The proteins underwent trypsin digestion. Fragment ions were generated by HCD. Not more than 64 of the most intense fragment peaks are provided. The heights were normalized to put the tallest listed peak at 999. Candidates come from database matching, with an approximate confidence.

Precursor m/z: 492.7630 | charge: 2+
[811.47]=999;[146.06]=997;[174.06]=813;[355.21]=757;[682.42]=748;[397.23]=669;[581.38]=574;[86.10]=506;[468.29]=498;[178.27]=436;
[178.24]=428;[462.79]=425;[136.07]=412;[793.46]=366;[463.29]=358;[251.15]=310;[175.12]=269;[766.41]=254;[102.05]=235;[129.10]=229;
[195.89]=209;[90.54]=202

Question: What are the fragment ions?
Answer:
355.21: y3 +HAK
468.29: y4 +L
581.38: y5 +L
682.42: y6 +T
811.47: y7 +E
174.06: b1 +[Acetyl]-M
129.10: y1-H2O
793.46: y7-H2O
397.23: y7-H2O++
146.06: a1
251.15: internal LH
86.10: imm. L/I
102.05: imm. E

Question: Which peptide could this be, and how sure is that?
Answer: [Acetyl]-METLLHAK, 0.99

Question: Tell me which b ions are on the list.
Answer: b1.

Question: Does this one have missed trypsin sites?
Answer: No.

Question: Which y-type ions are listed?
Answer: y3, y4, y5, y6 and y7.

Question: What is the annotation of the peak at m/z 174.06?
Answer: m/z 174.06: b1, the first residue (M), charge 1+.